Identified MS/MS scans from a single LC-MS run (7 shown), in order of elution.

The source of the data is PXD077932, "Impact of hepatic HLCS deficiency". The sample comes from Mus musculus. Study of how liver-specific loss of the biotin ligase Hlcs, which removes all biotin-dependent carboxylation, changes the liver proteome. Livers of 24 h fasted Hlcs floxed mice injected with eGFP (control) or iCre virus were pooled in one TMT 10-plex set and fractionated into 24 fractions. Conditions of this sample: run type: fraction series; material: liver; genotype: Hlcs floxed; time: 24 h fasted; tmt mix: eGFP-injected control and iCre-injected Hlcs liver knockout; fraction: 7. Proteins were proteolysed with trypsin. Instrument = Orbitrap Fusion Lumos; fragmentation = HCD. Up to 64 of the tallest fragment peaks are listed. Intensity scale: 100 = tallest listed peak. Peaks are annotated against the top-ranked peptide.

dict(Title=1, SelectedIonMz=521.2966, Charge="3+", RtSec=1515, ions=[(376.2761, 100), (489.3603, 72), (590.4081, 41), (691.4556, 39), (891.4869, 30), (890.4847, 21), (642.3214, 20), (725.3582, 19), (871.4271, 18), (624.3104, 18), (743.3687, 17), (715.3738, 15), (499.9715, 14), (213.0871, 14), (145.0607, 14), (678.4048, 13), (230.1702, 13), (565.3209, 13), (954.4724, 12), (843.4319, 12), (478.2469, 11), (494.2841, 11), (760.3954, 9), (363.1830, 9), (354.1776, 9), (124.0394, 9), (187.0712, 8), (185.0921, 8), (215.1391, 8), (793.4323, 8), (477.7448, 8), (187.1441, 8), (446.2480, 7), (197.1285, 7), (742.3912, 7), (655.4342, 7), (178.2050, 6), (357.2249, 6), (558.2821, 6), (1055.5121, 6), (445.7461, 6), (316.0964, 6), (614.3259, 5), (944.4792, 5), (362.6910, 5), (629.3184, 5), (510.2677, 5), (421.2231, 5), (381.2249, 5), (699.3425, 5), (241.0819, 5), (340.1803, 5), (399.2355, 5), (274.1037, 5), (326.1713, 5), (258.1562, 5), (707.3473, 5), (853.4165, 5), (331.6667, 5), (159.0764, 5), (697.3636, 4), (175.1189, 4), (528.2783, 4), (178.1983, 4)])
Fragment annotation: [(376.28, "y1 +K(tmt)"), (489.36, "y2 +I"), (590.41, "y3 +T"), (691.46, "y4 +T"), (399.24, "b3 +ELR"), (528.28, "b4 +E"), (642.32, "b5 +N"), (743.37, "b6 +T"), (871.43, "b7 +Q"), (381.22, "b3-H2O"), (510.27, "b4-H2O"), (624.31, "b5-H2O"), (725.36, "b6-H2O"), (363.18, "b6-H2O^2"), (853.42, "b7-H2O"), (954.47, "b8-H2O"), (1055.51, "b9-H2O"), (215.14, "a2"), (614.33, "a5"), (715.37, "a6"), (843.43, "a7"), (230.17, "tag ion")]
Best candidate: ELRENTQTTIK(tmt) 99%
Monoisotopic mass: 1560.8674 Da | Precursor error: +0.3 ppm | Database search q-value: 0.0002 | Protein: Heterogeneous nuclear ribonucleoprotein K (Hnrnpk, P61979) | Location: 169-179

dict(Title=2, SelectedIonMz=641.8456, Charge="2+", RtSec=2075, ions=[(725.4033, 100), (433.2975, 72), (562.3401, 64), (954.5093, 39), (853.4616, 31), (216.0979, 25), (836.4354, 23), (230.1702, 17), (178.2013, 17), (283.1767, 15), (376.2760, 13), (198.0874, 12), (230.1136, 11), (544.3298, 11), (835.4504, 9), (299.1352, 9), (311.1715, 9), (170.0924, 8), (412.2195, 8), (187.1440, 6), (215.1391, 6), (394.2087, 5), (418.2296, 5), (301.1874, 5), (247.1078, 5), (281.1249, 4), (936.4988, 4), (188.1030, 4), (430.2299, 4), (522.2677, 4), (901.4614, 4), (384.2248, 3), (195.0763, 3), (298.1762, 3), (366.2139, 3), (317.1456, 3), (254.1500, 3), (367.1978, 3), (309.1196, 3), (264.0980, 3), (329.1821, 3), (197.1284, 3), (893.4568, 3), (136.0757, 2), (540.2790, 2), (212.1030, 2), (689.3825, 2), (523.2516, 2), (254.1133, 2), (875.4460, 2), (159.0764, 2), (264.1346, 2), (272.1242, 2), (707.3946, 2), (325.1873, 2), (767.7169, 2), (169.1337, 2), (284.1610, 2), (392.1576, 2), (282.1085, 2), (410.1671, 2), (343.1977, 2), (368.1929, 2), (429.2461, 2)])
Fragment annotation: [(376.28, "y1 +K(tmt)"), (433.30, "y2 +G"), (562.34, "y3 +E"), (725.40, "y4 +Y"), (853.46, "y5 +Q"), (954.51, "y6 +T"), (216.10, "b3 +GGT"), (329.18, "b4 +L"), (430.23, "b5 +T"), (544.33, "y3-H2O"), (707.39, "y4-H2O"), (835.45, "y5-H2O"), (836.44, "y5-NH3"), (418.23, "y5-H2O^2"), (936.50, "y6-H2O"), (198.09, "b3-H2O"), (311.17, "b4-H2O"), (412.22, "b5-H2O"), (540.28, "b6-H2O"), (188.10, "a3"), (301.19, "a4"), (159.08, "int. GT"), (187.14, "int. TL-CO"), (197.13, "int. TL-H2O"), (212.10, "int. TQ-H2O"), (215.14, "int. TL"), (230.11, "int. TQ"), (325.19, "int. LTQ-H2O"), (343.20, "int. LTQ"), (136.08, "immonium Y"), (230.17, "tag ion")]
Best candidate: GGTLTQYEGK(tmt) 99%
Monoisotopic mass: 1281.6768 Da | Precursor error: -0.1 ppm | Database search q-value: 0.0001 | Protein: UTP--glucose-1-phosphate uridylyltransferase (Ugp2, Q91ZJ5) | Location: 292-301

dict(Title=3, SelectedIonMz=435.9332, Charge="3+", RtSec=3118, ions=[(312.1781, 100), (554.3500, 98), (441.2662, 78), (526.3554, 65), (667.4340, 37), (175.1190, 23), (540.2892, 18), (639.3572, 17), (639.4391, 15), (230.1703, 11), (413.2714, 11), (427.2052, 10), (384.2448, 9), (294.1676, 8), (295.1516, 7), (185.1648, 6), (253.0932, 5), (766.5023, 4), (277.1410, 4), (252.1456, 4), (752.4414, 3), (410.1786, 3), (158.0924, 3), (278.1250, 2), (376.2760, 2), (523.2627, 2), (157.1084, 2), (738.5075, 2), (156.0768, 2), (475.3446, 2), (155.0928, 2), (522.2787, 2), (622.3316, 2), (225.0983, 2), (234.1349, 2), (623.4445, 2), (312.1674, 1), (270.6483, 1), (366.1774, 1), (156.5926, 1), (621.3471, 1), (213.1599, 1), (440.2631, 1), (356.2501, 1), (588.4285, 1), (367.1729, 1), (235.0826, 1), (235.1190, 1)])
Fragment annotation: [(175.12, "y1 +R"), (312.18, "y2 +H"), (156.59, "y2^2"), (427.21, "y3 +D"), (540.29, "y4 +I"), (270.65, "y4^2"), (639.36, "y5 +V"), (752.44, "y6 +L"), (384.24, "b2 +(tmt)-PG"), (441.27, "b3 +G"), (554.35, "b4 +L"), (667.43, "b5 +L"), (766.50, "b6 +V"), (157.11, "y1-H2O"), (158.09, "y1-NH3"), (294.17, "y2-H2O"), (295.15, "y2-NH3"), (410.18, "y3-NH3"), (522.28, "y4-H2O"), (523.26, "y4-NH3"), (621.35, "y5-H2O"), (622.33, "y5-NH3"), (356.25, "a2"), (413.27, "a3"), (526.36, "a4"), (639.44, "a5"), (738.51, "a6"), (185.16, "int. LV-CO"), (213.16, "int. LV"), (225.10, "int. DH-CO"), (253.09, "int. DH"), (366.18, "int. IDH"), (230.17, "tag ion")]
Best candidate: (tmt)-PGGLLVIDHR 99%
Monoisotopic mass: 1304.7768 Da | Precursor error: +0.8 ppm | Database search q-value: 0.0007 | Protein: Glycine N-methyltransferase (Gnmt, Q9QXF8) | Location: 167-176

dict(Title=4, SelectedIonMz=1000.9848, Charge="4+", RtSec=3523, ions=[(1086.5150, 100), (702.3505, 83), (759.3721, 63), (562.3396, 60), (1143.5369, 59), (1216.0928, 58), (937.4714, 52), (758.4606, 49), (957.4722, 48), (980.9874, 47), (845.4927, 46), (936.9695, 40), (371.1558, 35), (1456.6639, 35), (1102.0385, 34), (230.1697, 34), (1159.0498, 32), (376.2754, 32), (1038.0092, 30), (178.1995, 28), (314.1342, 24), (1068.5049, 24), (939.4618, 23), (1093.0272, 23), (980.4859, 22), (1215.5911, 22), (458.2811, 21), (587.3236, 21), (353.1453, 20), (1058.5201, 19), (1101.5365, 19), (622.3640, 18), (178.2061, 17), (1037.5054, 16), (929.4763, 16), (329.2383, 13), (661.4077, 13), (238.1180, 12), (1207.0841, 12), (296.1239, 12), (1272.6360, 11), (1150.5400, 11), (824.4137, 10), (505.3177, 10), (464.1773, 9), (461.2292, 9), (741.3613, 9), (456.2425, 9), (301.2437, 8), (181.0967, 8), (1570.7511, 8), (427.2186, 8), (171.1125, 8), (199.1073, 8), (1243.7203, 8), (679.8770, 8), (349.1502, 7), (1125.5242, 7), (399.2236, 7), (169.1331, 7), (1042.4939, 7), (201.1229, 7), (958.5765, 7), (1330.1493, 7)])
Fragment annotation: [(376.28, "y1 +K(tmt)"), (505.32, "y2 +E"), (562.34, "y3 +G"), (661.41, "y4 +V"), (758.46, "y5 +P"), (845.49, "y6 +S"), (958.58, "y7 +I"), (1243.72, "y9 +RE"), (622.36, "y9^2"), (679.88, "y10^2 +D"), (824.41, "y12^2 +C(cam)E"), (936.97, "y14^2 +PQ"), (980.49, "y15^2 +S"), (1037.51, "y16^2 +N"), (1101.54, "y17^2 +Q"), (1159.05, "y18^2 +D"), (1215.59, "y19^2 +L"), (329.24, "b1 +(tmt)-V"), (458.28, "b2 +E"), (587.32, "b3 +E"), (702.35, "b4 +D"), (759.37, "b5 +G"), (957.47, "b7 +PT"), (1086.52, "b8 +E"), (1143.54, "b9 +G"), (1456.66, "b12 +PTD"), (1093.03, "y17-NH3^2"), (1150.54, "y18-NH3^2"), (1207.08, "y19-NH3^2"), (741.36, "b5-H2O"), (939.46, "b7-H2O"), (1068.50, "b8-H2O"), (1125.52, "b9-H2O"), (301.24, "a1"), (929.48, "a7"), (1058.52, "a8"), (171.11, "int. PT-CO"), (181.10, "int. PT-H2O"), (199.11, "int. PT"), (201.12, "int. IS"), (296.12, "int. PTD-H2O"), (314.13, "int. PTD"), (371.16, "int. DGPT"), (427.22, "int. PTDI"), (230.17, "tag ion"), (937.47, "y14^2 iso1"), (980.99, "y15^2 iso1"), (1038.01, "y16^2 iso1"), (1102.04, "y17^2 iso1"), (1216.09, "y19^2 iso1")]
Best candidate: (tmt)-VEEDGPTEGPTDILDQNSPQC(cam)EDREISPVGEK(tmt) at M+2 98%
Monoisotopic mass: 3997.9104 Da | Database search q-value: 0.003 | Protein: Leucine-rich repeat flightless-interacting protein 1 (Lrrfip1, Q3UZ39) | Location: 632-663

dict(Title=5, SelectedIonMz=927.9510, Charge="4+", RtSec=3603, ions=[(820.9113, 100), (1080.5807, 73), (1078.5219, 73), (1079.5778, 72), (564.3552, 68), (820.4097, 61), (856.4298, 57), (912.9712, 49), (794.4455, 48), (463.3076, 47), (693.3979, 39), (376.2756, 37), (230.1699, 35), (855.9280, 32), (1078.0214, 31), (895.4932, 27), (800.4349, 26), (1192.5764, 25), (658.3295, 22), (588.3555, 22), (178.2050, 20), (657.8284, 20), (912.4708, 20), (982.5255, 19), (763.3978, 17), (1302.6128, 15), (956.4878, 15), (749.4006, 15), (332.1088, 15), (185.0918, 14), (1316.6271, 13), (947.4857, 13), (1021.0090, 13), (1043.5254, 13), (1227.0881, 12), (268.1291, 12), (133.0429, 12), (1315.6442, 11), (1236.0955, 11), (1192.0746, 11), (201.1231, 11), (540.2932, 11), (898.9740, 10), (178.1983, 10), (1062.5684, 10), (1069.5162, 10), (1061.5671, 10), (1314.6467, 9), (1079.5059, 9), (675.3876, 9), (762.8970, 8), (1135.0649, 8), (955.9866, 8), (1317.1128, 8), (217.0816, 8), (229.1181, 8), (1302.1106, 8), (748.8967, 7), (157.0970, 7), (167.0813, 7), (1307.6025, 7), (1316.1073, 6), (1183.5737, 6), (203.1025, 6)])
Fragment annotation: [(376.28, "y1 +K(tmt)"), (463.31, "y2 +S"), (564.36, "y3 +T"), (693.40, "y4 +E"), (794.45, "y5 +T"), (895.49, "y6 +T"), (982.53, "y7 +S"), (1079.58, "y8 +P"), (540.29, "y8^2"), (588.36, "b3 +TEK(tmt)"), (800.43, "b5 +PD"), (1043.53, "b7 +QD"), (1314.65, "b9 +RD"), (657.83, "b9^2"), (762.90, "b11^2 +PI"), (820.41, "b12^2 +D"), (855.93, "b13^2 +A"), (912.47, "b14^2 +L"), (955.99, "b15^2 +S"), (1078.02, "b17^2 +ED"), (1192.07, "b19^2 +LD"), (675.39, "y4-H2O"), (1061.57, "y8-H2O"), (1069.52, "b17-NH3^2"), (1183.57, "b19-NH3^2"), (1227.09, "b20-NH3^2"), (203.10, "a2"), (157.10, "int. PS-CO"), (167.08, "int. PS-H2O"), (185.09, "int. PS"), (201.12, "int. LS"), (217.08, "int. SE"), (229.12, "int. ID"), (332.11, "int. SED"), (133.04, "immonium C(cam)"), (230.17, "tag ion"), (658.33, "b9^2 iso1"), (820.91, "b12^2 iso1"), (856.43, "b13^2 iso1"), (956.49, "b15^2 iso1"), (1062.57, "y8-H2O iso1"), (1078.52, "b17^2 iso1"), (1080.58, "y8 iso1"), (1192.58, "b19^2 iso1"), (1315.64, "b9 iso1")]
Best candidate: TEK(tmt)PDQDRDPIDALSEDLDSC(cam)PSTTETSK(tmt) 99%
Monoisotopic mass: 3707.7726 Da | Precursor error: +0.6 ppm | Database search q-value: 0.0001 | Protein: Calpastatin (Cast, P51125) | Location: 716-744

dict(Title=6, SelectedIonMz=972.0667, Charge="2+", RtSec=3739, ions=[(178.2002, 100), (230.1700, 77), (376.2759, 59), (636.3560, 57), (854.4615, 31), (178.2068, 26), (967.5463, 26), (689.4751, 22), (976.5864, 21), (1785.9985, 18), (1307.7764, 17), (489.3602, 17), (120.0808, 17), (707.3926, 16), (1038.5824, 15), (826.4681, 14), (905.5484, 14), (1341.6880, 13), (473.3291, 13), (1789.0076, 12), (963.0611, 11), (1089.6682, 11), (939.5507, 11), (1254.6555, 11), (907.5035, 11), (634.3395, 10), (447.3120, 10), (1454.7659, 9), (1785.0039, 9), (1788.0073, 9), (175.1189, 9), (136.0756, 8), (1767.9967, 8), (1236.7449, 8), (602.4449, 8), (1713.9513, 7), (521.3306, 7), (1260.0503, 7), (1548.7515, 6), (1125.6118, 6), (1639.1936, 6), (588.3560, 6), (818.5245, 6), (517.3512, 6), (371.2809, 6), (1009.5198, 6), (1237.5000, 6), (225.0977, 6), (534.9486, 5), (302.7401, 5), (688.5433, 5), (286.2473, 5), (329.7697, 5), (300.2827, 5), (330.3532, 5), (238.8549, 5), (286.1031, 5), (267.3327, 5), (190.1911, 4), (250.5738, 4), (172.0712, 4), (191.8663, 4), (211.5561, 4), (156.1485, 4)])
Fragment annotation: [(376.28, "y1 +K(tmt)"), (489.36, "y2 +I"), (602.44, "y3 +L"), (689.48, "y4 +S"), (818.52, "y5 +E"), (905.55, "y6 +S"), (976.59, "y7 +A"), (1089.67, "y8 +L"), (1236.74, "y9 +F"), (1307.78, "y10 +A"), (521.33, "b2 +K(tmt)Y"), (636.36, "b3 +D"), (707.39, "b4 +A"), (854.46, "b5 +F"), (967.55, "b6 +L"), (1038.58, "b7 +A"), (1125.61, "b8 +S"), (1254.66, "b9 +E"), (1341.69, "b10 +S"), (1454.77, "b11 +L"), (826.47, "a5"), (939.55, "a6"), (963.06, "precursor-H2O^2"), (120.08, "immonium F"), (136.08, "immonium Y"), (230.17, "tag ion")]
Best candidate: K(tmt)YDAFLASESLIK(tmt) 90% / (tmt)-KYDAFLASESLIK(tmt) 10%
Localization is not certain.
Monoisotopic mass: 1942.1181 Da | Precursor error: +0.4 ppm | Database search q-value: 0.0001 | Protein: Large ribosomal subunit protein uL1 (Rpl10a, P53026) | Location: 106-118

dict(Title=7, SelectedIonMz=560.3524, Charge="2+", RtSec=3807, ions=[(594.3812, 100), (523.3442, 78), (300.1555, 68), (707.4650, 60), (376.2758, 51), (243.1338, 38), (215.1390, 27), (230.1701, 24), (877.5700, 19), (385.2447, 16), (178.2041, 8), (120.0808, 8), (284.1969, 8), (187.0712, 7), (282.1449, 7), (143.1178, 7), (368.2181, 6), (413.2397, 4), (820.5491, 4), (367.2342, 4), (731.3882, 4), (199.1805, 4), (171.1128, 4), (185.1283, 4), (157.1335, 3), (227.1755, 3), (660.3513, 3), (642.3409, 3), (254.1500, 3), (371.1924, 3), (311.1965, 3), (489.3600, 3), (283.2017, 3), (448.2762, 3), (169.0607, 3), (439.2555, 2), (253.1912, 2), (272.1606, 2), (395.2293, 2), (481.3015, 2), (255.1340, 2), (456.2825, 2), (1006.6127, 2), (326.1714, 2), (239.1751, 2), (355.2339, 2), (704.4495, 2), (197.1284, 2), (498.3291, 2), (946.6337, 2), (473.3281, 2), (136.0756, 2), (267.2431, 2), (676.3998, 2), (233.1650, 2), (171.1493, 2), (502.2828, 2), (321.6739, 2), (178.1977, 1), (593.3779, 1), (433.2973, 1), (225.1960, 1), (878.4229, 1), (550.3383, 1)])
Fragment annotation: [(376.28, "y1 +K(tmt)"), (523.34, "y2 +F"), (594.38, "y3 +A"), (707.47, "y4 +L"), (820.55, "y5 +L"), (877.57, "y6 +G"), (1006.61, "y7 +E"), (243.13, "b2 +LE"), (300.16, "b3 +G"), (413.24, "b4 +L"), (282.14, "b3-H2O"), (395.23, "b4-H2O"), (215.14, "a2"), (272.16, "a3"), (385.24, "a4"), (143.12, "int. GL-CO"), (157.13, "int. LA-CO"), (169.06, "int. EG-H2O"), (171.11, "int. GL"), (185.13, "int. LA"), (187.07, "int. EG"), (199.18, "int. LL-CO"), (227.18, "int. LL"), (284.20, "int. GLL"), (355.23, "int. GLLA"), (120.08, "immonium F"), (230.17, "tag ion")]
Best candidate: LEGLLAFK(tmt) 99%
Monoisotopic mass: 1118.6902 Da | Precursor error: +0.0 ppm | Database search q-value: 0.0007 | Protein: Methylglutaconyl-CoA hydratase, mitochondrial (Auh, Q9JLZ3) | Location: 297-304